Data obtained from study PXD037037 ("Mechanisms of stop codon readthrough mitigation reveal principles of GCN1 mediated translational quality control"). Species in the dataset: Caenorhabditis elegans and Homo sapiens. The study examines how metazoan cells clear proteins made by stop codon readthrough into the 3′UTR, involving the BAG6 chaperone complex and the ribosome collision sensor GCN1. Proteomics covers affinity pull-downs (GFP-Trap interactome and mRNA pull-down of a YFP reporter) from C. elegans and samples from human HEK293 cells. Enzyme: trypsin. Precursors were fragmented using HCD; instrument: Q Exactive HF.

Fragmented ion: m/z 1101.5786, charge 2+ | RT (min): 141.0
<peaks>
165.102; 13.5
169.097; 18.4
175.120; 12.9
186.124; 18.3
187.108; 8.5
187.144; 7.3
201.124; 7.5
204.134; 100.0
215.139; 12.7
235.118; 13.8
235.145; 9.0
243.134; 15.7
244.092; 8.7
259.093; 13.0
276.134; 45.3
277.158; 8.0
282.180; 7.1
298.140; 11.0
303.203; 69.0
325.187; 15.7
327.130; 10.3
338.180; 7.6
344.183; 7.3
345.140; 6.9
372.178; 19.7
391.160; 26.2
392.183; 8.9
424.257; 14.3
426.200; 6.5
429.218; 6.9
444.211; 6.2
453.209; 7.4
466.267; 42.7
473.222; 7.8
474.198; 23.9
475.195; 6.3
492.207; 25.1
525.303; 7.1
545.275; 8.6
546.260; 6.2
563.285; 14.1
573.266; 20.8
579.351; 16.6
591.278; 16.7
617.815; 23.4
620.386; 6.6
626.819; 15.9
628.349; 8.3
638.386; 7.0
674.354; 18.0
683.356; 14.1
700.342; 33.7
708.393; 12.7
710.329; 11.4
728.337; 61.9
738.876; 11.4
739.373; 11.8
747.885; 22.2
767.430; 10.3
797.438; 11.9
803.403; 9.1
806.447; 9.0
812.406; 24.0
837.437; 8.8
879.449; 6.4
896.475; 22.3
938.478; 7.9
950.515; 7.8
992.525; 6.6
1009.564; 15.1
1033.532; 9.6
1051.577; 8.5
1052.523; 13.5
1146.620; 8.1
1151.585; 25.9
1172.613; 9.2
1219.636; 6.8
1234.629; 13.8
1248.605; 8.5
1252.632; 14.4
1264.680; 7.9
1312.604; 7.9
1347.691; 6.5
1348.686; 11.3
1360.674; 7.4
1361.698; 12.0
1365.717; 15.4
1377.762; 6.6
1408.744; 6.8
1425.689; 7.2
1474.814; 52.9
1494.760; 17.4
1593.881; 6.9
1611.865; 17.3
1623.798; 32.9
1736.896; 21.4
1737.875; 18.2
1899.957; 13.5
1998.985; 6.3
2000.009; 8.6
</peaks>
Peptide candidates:
  FQDTVHPLNVTLEELYVGK | 99%
Mods: none
Molecular formula: C101H156N24O31
Monoisotopic mass: 2201.1368 Da
Mass error: +2.6 ppm
Cleavages seen: 16 of 18
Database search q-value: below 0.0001
Protein: DNaJ domain (Prokaryotic heat shock protein) (dnj-19, O16303)
Protein positions: 139-157
Taxon: Caenorhabditis elegans
Stretches of unproven order: F1-Q2, G18-K19
Labelled peaks: 204.13 y2, 303.20 y3, 466.27 y4, 579.35 y5, 708.39 y6, 837.44 y7, 950.52 y8, 1051.58 y9, 1264.68 y11, 1377.76 y12, 1474.81 y13, 1611.87 y14, 806.45 y14++, 276.13 b2, 391.16 b3, 492.21 b4, 591.28 b5, 728.34 b6, 938.48 b8, 1052.52 b9, 1151.59 b10, 1252.63 b11, 626.82 b11++, 1365.72 b12, 683.36 b12++, 1494.76 b13, 747.89 b13++, 1623.80 b14, 812.41 b14++, 1736.90 b15, 1899.96 b16, 186.12 y2-H2O, 187.11 y2-NH3, 797.44 y14-H2O++, 474.20 b4-H2O, 573.27 b5-H2O, 710.33 b6-H2O, 1234.63 b11-H2O, 617.82 b11-H2O++, 1348.69 b12-NH3, 674.35 b12-H2O++, 738.88 b13-H2O++, 739.37 b13-NH3++, 803.40 b14-H2O++, 563.29 a5, 700.34 a6, 187.14 int(TL-CO), 201.12 int(TV), 215.14 int(TL), 235.12 int(HP), 243.13 int(LE), 244.09 int(QD), 259.09 int(EE), 325.19 int(PLN), 327.13 int(QDT-H2O), 338.18 int(TVH), 344.18 int(TLE), 345.14 int(QDT), 372.18 int(LEE), 424.26 int(PLNV), 444.21 int(QDTV), 453.21 int(DTVH), 473.22 int(TLEE), 525.30 int(PLNVT), 638.39 int(PLNVTL)